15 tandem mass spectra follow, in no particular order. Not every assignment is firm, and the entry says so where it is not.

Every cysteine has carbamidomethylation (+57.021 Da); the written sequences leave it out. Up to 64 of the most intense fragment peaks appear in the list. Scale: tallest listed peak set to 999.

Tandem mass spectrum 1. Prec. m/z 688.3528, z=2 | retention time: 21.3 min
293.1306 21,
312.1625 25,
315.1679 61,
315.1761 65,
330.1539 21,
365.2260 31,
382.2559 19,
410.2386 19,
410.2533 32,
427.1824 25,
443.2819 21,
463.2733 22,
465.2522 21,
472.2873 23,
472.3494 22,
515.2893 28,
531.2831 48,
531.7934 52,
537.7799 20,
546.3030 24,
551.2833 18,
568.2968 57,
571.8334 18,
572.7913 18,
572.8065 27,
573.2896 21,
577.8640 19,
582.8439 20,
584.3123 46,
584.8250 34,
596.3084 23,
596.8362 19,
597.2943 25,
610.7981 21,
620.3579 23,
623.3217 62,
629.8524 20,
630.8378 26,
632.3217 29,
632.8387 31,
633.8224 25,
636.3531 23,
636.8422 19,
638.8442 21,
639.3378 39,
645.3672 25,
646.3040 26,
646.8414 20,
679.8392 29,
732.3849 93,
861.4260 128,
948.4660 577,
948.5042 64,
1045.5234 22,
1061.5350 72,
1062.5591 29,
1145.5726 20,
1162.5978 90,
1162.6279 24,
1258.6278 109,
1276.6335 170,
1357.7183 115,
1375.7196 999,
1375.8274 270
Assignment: VNTISEENWKR (0.99)
Elemental formula: C59H94N18O20
Precursor error: +1.4 ppm
Fragment assignments:
- 732.3849: y5
- 861.4260: y6
- 948.4660: y7
- 1061.5350: y8
- 531.2831: y8++
- 1162.5978: y9
- 1276.6335: y10
- 315.1679: b3
- 515.2893: b5
- 1145.5726: y9-NH3
- 572.7913: y9-H2O++
- 573.2896: y9-NH3++
- 1258.6278: y10-H2O
- 410.2386: b4-H2O
- 679.8392: parent-NH3++

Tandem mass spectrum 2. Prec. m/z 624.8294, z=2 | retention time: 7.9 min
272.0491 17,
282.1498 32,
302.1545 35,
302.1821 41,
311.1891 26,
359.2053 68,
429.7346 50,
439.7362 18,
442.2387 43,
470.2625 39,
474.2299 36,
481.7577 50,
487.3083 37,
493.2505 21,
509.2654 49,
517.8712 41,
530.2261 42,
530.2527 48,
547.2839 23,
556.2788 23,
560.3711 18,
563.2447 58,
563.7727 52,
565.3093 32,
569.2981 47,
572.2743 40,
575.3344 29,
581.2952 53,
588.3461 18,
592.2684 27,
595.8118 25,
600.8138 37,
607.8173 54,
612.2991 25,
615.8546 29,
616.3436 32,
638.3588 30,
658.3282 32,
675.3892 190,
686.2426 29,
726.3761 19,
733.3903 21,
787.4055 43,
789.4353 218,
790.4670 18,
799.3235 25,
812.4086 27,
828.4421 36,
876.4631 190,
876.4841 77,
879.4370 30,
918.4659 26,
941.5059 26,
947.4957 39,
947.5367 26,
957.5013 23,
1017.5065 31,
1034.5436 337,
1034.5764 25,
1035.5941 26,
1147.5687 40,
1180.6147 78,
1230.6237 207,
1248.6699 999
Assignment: TISASNSTKPSR (0.99)
Elemental formula: C50H89N17O20
Precursor error: -2.2 ppm
Fragment assignments:
- 359.2053: y3
- 487.3083: y4
- 588.3461: y5
- 675.3892: y6
- 789.4353: y7
- 876.4631: y8
- 947.4957: y9
- 1034.5436: y10
- 429.7346: y8-H2O++
- 1017.5065: y10-NH3
- 509.2654: y10-NH3++
- 565.3093: y11-H2O++
- 442.2387: b5-H2O
- 556.2788: b6-H2O
- 1248.6699: parent

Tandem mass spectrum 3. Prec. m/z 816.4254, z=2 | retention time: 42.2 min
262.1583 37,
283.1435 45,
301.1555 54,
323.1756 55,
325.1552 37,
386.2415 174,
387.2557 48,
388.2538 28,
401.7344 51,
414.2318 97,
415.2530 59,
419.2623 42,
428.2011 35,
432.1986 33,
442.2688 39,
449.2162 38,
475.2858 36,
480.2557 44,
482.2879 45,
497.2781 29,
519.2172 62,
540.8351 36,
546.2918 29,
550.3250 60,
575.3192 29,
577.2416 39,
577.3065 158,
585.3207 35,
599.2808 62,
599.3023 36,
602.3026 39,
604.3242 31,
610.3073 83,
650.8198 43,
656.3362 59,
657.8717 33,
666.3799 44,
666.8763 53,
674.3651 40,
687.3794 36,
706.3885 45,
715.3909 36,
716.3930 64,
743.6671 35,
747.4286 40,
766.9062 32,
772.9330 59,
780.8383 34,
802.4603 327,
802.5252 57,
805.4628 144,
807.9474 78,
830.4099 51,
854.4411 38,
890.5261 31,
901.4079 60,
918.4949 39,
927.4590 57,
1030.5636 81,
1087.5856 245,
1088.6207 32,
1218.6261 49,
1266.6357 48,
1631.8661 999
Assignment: VSNIMGIDPKPFDAK (0.99)
Elemental formula: C73H118N18O22S
Precursor error: -1.6 ppm
Fragment assignments:
- 480.2557: y4
- 577.3065: y5
- 802.4603: y7
- 401.7344: y7++
- 1030.5636: y9
- 1087.5856: y10
- 1218.6261: y11
- 766.9062: y14++
- 301.1555: b3
- 414.2318: b4
- 602.3026: b6
- 715.3909: b7
- 830.4099: b8
- 927.4590: b9
- 687.3794: y6-H2O
- 283.1435: b3-H2O
- 386.2415: a4
- 1631.8661: parent

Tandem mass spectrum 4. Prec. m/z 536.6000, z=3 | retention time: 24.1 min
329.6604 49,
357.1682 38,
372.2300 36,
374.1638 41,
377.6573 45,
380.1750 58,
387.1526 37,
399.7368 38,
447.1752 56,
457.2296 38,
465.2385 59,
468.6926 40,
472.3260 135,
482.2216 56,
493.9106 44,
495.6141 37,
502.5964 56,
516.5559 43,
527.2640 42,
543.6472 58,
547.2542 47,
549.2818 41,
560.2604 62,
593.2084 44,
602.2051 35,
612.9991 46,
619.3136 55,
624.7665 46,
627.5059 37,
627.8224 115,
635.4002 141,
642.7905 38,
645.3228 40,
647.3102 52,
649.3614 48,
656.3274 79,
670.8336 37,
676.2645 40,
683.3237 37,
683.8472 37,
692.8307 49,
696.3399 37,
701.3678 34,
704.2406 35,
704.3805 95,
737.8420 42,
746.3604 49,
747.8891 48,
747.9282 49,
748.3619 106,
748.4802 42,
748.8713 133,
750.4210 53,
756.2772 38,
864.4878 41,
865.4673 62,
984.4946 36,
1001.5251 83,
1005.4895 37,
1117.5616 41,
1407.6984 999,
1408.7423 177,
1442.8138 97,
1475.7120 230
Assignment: ISPGHDHNDYLLAR (0.90)
Elemental formula: C70H106N22O22
Precursor error: -4.4 ppm
Fragment assignments:
- 472.3260: y4
- 635.4002: y5
- 750.4210: y6
- 1001.5251: y8
- 1407.6984: y12
- 984.4946: y8-NH3
- 647.3102: y11-NH3++
- 447.1752: int. GHDH

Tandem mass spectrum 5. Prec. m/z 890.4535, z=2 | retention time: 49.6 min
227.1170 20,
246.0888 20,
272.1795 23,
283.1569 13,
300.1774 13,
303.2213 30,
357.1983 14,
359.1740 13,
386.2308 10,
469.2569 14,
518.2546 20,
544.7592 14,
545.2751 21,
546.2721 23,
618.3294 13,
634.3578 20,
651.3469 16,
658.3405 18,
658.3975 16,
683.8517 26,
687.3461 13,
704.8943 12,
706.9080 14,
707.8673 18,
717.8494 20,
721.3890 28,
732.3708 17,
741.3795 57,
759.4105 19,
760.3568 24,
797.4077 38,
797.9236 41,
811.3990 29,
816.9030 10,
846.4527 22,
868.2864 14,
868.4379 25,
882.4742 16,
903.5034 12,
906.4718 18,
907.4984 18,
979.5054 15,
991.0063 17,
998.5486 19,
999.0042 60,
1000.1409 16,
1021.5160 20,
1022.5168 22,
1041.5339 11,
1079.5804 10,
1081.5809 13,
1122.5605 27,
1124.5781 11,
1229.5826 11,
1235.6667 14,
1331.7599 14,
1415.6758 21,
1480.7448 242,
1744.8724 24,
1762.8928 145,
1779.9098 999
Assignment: WLGGMLTNWSTTEKR (0.99)
Elemental formula: C79H122N22O23S
Precursor error: +8.5 ppm
Protein match: Small ribosomal subunit protein uS2c (rps2, P56797)
Protein's organism: Arabidopsis thaliana
Fragment assignments:
- 303.2213: y2
- 634.3578: y5
- 721.3890: y6
- 1021.5160: y8
- 1122.5605: y9
- 1235.6667: y10
- 618.3294: y10++
- 683.8517: y11++
- 1480.7448: y13
- 797.4077: y14++
- 300.1774: b2
- 357.1983: b3
- 658.3405: b6
- 732.3708: y13-NH3++
- 741.3795: b7-H2O
- 1229.5826: b11-H2O
- 272.1795: a2
- 1779.9098: parent
- 1022.5168: y8 isotope

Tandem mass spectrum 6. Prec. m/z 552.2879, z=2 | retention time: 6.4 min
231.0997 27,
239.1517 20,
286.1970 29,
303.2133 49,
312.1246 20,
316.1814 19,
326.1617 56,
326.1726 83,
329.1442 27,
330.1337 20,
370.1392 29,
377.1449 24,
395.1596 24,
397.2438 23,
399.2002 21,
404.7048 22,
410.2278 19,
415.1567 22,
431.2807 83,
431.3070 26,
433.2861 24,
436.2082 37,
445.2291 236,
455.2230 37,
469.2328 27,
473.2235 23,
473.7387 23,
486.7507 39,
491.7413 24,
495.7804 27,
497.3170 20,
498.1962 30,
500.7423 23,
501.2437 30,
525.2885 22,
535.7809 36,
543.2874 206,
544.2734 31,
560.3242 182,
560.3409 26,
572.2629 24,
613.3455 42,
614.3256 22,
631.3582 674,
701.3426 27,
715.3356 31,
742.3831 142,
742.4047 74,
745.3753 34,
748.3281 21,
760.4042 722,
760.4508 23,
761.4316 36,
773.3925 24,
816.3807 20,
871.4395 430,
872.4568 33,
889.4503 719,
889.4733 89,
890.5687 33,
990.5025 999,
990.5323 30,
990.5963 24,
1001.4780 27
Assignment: LTEEAEQKR (0.99)
Elemental formula: C45H78N14O18
Precursor error: -0.5 ppm
Fragment assignments:
- 303.2133: y2
- 431.2807: y3
- 560.3242: y4
- 631.3582: y5
- 316.1814: y5++
- 760.4042: y6
- 889.4503: y7
- 445.2291: y7++
- 990.5025: y8
- 473.2235: b4
- 544.2734: b5
- 613.3455: y5-H2O
- 614.3256: y5-NH3
- 742.3831: y6-H2O
- 871.4395: y7-H2O
- 486.7507: y8-H2O++
- 326.1726: b3-H2O
- 455.2230: b4-H2O
- 543.2874: parent-H2O++
- 231.0997: int. TE
- 312.1246: int. EEA-H2O
- 330.1337: int. EEA

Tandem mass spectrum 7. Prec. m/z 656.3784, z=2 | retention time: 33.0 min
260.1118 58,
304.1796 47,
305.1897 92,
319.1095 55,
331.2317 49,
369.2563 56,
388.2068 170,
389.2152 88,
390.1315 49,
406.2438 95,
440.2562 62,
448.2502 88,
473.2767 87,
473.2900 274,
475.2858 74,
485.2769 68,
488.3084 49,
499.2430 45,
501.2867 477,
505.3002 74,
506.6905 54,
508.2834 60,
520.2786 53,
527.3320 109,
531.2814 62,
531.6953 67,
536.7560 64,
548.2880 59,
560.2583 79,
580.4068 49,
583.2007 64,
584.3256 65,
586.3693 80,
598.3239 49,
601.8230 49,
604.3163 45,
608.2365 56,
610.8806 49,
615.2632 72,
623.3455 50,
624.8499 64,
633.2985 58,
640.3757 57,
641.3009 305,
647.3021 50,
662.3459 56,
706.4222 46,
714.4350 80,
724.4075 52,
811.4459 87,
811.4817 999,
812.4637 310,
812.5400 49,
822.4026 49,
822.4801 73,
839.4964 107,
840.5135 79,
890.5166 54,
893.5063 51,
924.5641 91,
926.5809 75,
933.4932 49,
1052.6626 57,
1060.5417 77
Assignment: CVKIPQLPASAK (0.90)
Elemental formula: C58H102N16O16S
Precursor error: +3.2 ppm
Fragment assignments:
- 305.1897: y3
- 473.2767: y5
- 586.3693: y6
- 714.4350: y7
- 811.4817: y8
- 406.2438: y8++
- 924.5641: y9
- 1052.6626: y10
- 260.1118: b2
- 388.2068: b3
- 501.2867: b4
- 839.4964: b7

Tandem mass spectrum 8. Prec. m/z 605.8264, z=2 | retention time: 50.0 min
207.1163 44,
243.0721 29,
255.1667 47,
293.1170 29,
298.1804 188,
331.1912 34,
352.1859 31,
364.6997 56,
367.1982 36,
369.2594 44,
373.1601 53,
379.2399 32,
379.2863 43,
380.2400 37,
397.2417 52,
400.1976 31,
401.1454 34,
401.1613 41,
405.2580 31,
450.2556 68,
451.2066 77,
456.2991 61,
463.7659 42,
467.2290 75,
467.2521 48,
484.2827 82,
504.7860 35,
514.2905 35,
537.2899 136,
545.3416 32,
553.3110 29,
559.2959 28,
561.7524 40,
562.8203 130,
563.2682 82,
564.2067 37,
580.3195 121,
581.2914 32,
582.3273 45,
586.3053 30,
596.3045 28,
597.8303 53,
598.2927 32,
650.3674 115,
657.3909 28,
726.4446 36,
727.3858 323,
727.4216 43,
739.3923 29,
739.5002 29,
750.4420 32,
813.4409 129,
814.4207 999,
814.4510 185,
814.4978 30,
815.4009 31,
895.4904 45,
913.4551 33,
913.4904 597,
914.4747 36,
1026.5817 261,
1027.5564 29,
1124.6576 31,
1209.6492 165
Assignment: SPLVSFLYER (0.99)
Elemental formula: C57H87N13O16
Precursor error: -0.9 ppm
Protein match: Uncharacterized methyltransferase At2g41040, chloroplastic (At2g41040, Q0WPT7)
Protein's organism: Arabidopsis thaliana
Fragment assignments:
- 467.2290: y3
- 580.3195: y4
- 727.3858: y5
- 814.4207: y6
- 913.4904: y7
- 1026.5817: y8
- 298.1804: b3
- 484.2827: b5
- 895.4904: y7-H2O
- 504.7860: y8-H2O++
- 553.3110: y9-H2O++
- 379.2399: b4-H2O
- 293.1170: int. YE

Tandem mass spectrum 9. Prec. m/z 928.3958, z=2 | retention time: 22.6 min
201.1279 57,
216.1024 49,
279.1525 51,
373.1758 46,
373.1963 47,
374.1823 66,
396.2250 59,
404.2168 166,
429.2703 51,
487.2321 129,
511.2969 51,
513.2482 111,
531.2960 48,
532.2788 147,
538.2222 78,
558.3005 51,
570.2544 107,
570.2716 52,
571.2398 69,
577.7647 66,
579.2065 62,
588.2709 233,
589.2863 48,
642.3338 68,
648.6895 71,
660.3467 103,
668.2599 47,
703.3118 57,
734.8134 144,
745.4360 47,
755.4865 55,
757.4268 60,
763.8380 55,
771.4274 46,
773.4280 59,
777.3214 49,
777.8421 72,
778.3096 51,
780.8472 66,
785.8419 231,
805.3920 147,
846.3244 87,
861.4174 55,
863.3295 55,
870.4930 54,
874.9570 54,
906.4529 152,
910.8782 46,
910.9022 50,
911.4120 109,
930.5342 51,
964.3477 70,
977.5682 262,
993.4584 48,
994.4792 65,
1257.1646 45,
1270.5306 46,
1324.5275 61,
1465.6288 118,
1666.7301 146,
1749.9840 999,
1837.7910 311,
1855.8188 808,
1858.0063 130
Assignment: GDISNTDCSTCIQDAAK (0.99)
Elemental formula: C71H118N22O32S2
Precursor error: +2.5 ppm
Fragment assignments:
- 404.2168: y4
- 532.2788: y5
- 805.3920: y7
- 906.4529: y8
- 993.4584: y9
- 785.8419: y14++
- 373.1758: b4
- 588.2709: b6
- 863.3295: b8
- 1324.5275: b12
- 201.1279: y2-NH3
- 1465.6288: y13-H2O
- 777.3214: y14-NH3++
- 1666.7301: y15-NH3
- 570.2544: b6-H2O
- 571.2398: b6-NH3

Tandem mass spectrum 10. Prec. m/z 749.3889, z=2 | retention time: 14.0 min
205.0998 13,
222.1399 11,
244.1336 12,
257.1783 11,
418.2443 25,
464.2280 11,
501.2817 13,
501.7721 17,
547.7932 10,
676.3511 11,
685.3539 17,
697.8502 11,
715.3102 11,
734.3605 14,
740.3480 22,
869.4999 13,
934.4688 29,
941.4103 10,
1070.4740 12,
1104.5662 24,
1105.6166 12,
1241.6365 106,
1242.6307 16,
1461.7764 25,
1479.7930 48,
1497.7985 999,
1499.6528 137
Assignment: KQHGISISNDAATR (0.90)
Elemental formula: C61H104N22O22
Precursor error: -4.2 ppm
Fragment assignments:
- 418.2443: y4
- 734.3605: y7
- 934.4688: y9
- 1104.5662: y11
- 1241.6365: y12
- 685.3539: y13++
- 676.3511: y13-H2O++
- 1497.7985: parent
- 1242.6307: y12 isotope

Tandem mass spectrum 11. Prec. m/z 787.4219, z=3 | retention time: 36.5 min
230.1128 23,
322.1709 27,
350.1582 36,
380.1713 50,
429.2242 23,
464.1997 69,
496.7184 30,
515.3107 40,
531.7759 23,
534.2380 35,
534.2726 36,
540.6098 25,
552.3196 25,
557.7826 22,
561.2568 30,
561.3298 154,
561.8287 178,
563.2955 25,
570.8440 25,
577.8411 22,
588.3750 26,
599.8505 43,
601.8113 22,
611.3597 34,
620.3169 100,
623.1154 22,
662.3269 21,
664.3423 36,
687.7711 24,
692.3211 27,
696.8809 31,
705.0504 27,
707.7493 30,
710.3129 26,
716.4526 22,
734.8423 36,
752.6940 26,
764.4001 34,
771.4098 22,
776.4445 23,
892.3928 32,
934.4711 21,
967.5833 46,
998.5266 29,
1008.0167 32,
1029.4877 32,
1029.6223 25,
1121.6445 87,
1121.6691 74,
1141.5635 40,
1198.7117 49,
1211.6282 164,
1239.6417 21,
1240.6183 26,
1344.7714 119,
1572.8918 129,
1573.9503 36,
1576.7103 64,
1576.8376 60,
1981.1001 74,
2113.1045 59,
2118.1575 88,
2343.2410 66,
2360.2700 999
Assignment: NQHGDSKYPLVPGHEIAGIVTK (0.60) / something else (0.40)
Fragment assignments:
- 588.3750: y6
- 1121.6445: y11
- 561.3298: y11++
- 1981.1001: y19
- 2118.1575: y20
- 380.1713: b3
- 620.3169: b11++
- 2113.1045: b20
- 552.3196: y11-H2O++
- 2360.2700: parent
- 561.8287: y11++ isotope

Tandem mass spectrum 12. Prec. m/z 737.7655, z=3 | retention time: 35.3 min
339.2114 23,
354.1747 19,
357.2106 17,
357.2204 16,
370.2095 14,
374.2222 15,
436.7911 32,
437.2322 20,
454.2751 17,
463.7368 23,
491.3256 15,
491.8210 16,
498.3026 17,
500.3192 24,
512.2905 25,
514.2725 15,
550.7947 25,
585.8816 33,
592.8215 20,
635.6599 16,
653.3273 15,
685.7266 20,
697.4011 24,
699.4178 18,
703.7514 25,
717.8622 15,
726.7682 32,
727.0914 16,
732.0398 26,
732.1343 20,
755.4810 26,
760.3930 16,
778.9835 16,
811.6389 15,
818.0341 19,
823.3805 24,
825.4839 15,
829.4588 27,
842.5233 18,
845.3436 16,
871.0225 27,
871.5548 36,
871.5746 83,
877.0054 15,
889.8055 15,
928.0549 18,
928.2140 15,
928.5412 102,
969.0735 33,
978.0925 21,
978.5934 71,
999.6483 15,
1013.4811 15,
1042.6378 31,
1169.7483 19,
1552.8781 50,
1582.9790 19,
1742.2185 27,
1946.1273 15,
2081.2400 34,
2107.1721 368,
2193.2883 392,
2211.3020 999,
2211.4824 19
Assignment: EKVNGTTVNVGIQPSKVVITK (0.90)
Elemental formula: C97H171N27O31
Precursor error: +5.1 ppm
Protein match: Large ribosomal subunit protein uL24z (RPL26A, P51414)
Protein's organism: Arabidopsis thaliana
Fragment assignments:
- 871.5548: y8
- 999.6483: y9
- 500.3192: y9++
- 1169.7483: y11
- 1582.9790: y15
- 842.5233: y16++
- 871.0225: y17++
- 928.0549: y18++
- 357.2106: b3
- 829.4588: b8
- 969.0735: y19-NH3++
- 339.2114: b3-H2O
- 463.7368: b9-NH3++
- 1946.1273: b19-H2O
- 2211.3020: parent

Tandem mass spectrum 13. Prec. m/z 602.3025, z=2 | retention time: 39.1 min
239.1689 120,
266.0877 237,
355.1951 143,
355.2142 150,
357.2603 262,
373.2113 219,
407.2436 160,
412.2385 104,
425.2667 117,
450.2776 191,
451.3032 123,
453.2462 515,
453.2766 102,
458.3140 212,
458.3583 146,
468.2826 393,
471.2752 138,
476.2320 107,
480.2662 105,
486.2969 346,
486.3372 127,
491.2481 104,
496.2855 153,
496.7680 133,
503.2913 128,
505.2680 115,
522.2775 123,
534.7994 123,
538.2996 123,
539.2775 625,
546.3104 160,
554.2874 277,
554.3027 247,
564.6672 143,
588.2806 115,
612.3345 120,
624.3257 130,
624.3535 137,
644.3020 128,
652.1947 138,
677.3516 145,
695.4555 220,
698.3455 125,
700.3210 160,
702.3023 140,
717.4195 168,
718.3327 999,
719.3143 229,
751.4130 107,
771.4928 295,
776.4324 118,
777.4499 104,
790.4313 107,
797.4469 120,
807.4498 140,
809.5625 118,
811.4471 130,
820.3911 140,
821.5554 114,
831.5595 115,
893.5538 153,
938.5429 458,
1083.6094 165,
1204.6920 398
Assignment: TLGITPGANLSC (0.60) / something else (0.40)
Fragment assignments:
- 718.3327: y7
- 486.2969: b5
- 938.5429: b10
- 700.3210: y7-H2O
- 468.2826: b5-H2O
- 807.4498: b9-H2O
- 453.2462: int. PGANL

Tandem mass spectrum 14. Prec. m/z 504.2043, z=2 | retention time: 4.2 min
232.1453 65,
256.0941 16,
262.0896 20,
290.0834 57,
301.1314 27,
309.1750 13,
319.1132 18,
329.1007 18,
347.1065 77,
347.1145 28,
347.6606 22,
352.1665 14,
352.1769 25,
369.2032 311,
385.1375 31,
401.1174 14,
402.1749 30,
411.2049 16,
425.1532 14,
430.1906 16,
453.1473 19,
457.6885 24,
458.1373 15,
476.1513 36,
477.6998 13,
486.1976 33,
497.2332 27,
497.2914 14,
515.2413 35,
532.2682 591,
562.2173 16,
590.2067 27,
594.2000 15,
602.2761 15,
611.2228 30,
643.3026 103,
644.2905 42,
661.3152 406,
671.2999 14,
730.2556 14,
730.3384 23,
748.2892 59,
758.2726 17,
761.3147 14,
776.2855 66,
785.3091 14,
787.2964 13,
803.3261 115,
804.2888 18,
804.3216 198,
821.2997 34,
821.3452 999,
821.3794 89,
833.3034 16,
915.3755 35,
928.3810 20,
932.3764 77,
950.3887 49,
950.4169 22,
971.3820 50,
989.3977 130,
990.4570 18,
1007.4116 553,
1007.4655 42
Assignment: GECEYHGR (0.99)
Elemental formula: C40H58N14O15S
Precursor error: +1.4 ppm
Fragment assignments:
- 232.1453: y2
- 369.2032: y3
- 532.2682: y4
- 661.3152: y5
- 821.3452: y6
- 950.3887: y7
- 347.1065: b3
- 476.1513: b4
- 776.2855: b6
- 833.3034: b7
- 352.1769: y3-NH3
- 515.2413: y4-NH3
- 643.3026: y5-H2O
- 644.2905: y5-NH3
- 803.3261: y6-H2O
- 804.3216: y6-NH3
- 402.1749: y6-H2O++
- 932.3764: y7-H2O
- 458.1373: b4-H2O
- 758.2726: b6-H2O
- 319.1132: a3
- 1007.4116: parent
- 262.0896: int. EC-CO
- 290.0834: int. EC
- 301.1314: int. YH
- 453.1473: int. CEY
- 590.2067: int. CEYH

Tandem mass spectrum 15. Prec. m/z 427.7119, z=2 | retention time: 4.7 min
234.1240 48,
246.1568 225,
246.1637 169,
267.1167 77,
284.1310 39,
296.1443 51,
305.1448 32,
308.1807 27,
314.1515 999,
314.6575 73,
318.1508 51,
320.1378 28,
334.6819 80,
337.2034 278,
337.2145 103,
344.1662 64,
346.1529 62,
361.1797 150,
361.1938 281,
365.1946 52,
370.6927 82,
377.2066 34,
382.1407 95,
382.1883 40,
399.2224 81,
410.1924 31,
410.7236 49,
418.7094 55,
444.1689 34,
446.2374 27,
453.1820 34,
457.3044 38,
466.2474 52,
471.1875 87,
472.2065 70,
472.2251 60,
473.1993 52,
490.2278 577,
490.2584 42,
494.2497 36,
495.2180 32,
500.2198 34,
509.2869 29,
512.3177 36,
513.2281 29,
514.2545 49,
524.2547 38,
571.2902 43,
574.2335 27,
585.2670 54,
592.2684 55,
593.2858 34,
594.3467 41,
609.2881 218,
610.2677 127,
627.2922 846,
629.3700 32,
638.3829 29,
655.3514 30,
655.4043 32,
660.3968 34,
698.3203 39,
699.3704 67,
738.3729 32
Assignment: GGLHEDAR (0.95)
Elemental formula: C34H55N13O13
Precursor error: +5.9 ppm
Fragment assignments:
- 246.1568: y2
- 361.1797: y3
- 490.2278: y4
- 627.2922: y5
- 314.1515: y5++
- 370.6927: y6++
- 365.1946: b4
- 472.2065: y4-H2O
- 473.1993: y4-NH3
- 610.2677: y5-NH3
- 305.1448: y5-H2O++
- 418.7094: parent-H2O++
- 382.1407: int. HED

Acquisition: The origin of the sample is Arabidopsis thaliana. Seedling proteins extracted in sucrose/Tris buffer, anti-GFP magnetic bead immunoprecipitation, DTT reduction, iodoacetamide alkylation, trypsin digestion; Easy-nLC 1200 coupled to timsTOF Pro LC-MS/MS. Recorded for this sample: material: seedlings; time: 10 days; extract: anti-GFP immunoprecipitation. Protease: trypsin. Instrument = timsTOF Pro; fragmentation = CID.